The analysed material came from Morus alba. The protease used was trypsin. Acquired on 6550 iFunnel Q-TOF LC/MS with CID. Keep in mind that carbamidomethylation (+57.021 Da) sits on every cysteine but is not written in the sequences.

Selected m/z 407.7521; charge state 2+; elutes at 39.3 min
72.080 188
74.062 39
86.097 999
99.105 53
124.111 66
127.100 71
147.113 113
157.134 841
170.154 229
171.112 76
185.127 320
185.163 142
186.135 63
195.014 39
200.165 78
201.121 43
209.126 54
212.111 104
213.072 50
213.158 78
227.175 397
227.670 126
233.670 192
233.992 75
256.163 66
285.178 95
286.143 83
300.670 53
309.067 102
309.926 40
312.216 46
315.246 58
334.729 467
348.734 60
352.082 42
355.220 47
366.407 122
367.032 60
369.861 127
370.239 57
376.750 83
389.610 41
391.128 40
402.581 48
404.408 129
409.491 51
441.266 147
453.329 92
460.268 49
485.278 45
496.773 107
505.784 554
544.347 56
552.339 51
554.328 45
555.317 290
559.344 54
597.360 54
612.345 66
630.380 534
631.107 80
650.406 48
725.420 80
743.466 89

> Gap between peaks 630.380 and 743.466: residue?
Between the peaks lies a gap of 113.086, matching leucine or isoleucine (L/I), for which the residue mass is 113.084.

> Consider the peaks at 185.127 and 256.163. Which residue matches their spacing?
The difference is 71.036, which corresponds to alanine (A), residue mass 71.037.

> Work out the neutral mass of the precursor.
813.490 Da, found by subtracting 1.00728 from the m/z and multiplying the difference by 2.

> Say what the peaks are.
147.113 y1 +K, 559.344 y5, 630.380 y6 +A, 743.466 y7 +L, 185.127 b2 +AL, 256.163 b3 +A, 555.317 b6 +DLA, 157.134 a2, 86.097 imm L/I

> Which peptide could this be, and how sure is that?
ALADLALK [85%]; else another sequence or form [15%]

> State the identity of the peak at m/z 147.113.
You are looking at y1 at m/z 147.113, which corresponds to the last residue (K), charge 1+.

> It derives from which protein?
Glycosyltransferase (L484_018518, W9SSJ3, Morus notabilis), residues 447 to 454; it is shared, with other genes numbering 1.